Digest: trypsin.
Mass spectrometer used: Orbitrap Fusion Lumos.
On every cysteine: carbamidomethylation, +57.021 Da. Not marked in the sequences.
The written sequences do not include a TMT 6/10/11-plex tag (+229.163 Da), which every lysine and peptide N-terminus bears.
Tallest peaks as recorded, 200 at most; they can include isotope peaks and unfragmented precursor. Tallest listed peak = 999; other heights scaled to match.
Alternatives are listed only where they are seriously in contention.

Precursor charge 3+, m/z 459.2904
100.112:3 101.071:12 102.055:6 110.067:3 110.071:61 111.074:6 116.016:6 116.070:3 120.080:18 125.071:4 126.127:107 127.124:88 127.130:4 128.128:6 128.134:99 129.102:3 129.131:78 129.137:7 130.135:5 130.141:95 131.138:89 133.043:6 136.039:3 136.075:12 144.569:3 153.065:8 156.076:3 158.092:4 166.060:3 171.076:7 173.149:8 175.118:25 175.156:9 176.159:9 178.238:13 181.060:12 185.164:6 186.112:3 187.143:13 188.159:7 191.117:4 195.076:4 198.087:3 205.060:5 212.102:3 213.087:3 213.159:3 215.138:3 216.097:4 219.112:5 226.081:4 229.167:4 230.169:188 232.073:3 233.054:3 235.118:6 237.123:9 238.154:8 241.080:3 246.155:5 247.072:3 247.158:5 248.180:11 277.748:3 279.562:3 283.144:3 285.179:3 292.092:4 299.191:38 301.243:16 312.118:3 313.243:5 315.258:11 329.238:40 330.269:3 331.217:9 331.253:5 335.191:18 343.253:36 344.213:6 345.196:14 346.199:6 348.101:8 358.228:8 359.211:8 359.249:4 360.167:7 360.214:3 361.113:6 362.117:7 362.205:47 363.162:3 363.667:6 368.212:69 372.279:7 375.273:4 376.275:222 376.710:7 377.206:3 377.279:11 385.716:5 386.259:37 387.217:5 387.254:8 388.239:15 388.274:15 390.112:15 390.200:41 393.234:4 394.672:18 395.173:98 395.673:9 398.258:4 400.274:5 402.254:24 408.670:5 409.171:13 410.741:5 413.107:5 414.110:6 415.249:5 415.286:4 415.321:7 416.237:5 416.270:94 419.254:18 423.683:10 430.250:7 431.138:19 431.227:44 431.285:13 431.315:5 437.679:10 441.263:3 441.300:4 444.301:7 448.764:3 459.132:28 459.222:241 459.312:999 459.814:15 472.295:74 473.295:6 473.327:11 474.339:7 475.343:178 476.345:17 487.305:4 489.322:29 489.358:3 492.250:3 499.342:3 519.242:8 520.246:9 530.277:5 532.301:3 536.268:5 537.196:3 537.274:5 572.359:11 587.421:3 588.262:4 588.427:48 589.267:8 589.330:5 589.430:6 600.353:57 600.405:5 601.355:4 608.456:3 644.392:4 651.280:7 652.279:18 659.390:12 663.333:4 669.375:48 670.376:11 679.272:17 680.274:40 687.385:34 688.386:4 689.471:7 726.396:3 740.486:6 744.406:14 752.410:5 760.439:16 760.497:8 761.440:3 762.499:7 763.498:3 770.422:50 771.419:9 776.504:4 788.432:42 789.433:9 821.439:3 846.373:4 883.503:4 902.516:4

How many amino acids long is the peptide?
The peptide has 8 residues.

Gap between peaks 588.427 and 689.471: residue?
Measured gap 101.044 versus residue mass 101.048: a match to threonine (T).

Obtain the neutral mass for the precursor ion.
A neutral mass of 1374.849 Da follows from (m/z − 1.00728) × 3.

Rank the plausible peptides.
#1 LEQSTIVK (0.99)

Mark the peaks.
376.28: y1; 475.34: y2; 588.43: y3; 689.47: y4; 776.50: y5; 343.25: b1; 472.30: b2; 600.35: b3; 687.39: b4; 788.43: b5; 359.25: y1-NH3; 669.38: b4-H2O; 770.42: b5-H2O; 883.50: b6-H2O; 315.26: a1; 444.30: a2; 572.36: a3; 659.39: a4; 760.44: a5; 101.07: Q immonium; 102.06: E immonium; 230.17: whole tag; 126.13: reporter; 127.12: reporter; 127.13: reporter; 128.13: reporter; 128.13: reporter; 129.13: reporter; 129.14: reporter; 130.14: reporter; 130.14: reporter; 131.14: reporter; 377.28: y1 M+1; 473.30: b2 M+1; 476.35: y2 M+1; 589.43: y3 M+1; 601.36: b3 M+1; 670.38: b4-H2O M+1; 688.39: b4 M+1; 761.44: a5 M+1; 771.42: b5-H2O M+1; 789.43: b5 M+1

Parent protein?
peptidylprolyl isomerase (FKBP4, A0ABI7Z705), residues 267 to 274.

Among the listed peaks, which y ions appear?
y1, y2, y3, y4 and y5.